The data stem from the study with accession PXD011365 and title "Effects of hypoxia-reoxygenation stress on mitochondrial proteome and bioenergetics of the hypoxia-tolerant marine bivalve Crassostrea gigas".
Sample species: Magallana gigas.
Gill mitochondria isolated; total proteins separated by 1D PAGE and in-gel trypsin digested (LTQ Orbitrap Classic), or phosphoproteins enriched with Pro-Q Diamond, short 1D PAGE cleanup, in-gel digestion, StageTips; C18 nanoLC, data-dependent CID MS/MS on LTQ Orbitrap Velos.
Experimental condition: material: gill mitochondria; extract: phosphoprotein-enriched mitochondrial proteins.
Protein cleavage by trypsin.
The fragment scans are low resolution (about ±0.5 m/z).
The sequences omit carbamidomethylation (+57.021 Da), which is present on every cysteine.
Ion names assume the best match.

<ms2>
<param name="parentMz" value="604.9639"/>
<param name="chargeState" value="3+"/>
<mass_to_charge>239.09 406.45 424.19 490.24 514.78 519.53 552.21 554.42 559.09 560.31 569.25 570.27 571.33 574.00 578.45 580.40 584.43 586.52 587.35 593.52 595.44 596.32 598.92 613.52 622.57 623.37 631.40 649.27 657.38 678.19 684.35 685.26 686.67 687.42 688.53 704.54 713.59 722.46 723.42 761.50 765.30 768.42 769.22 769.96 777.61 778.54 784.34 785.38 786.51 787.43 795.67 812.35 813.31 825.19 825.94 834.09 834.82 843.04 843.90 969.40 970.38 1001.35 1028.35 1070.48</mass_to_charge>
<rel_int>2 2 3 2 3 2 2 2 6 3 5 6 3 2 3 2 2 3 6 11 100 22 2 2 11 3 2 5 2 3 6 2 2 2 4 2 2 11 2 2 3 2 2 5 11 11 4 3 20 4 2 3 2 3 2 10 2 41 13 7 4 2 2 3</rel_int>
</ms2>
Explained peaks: 569.25 (y4), 684.35 (y5 +D), 812.35 (y6 +K), 1028.35 (y8 +SE), 514.78 (y8++), 722.46 (y12++), 786.51 (y13++ +Q), 843.04 (y14++ +L), 570.27 (b5), 1001.35 (b9), 688.53 (b12++ +KDM), 769.96 (b13++ +Y), 777.61 (y13-H2O++), 424.19 (b4-NH3), 622.57 (y10++ or b11++), 834.09 (b14++ or y14-H2O++), 685.26 (y5 isotope), 813.31 (y6 isotope)
Interpretation: KLQAESQSEKDMYQK [very strong, 99%]
Modified residues: none
Elemental formula: C76H125N21O28S
Precursor error: -1.4 ppm
Intensity explained: 36%
Bonds covered: 10 of 14
Neutral mass: 1811.870 Da
Order not fixed by the main ion series: A4-E5, S6-Q7, S8-E9, Q14-K15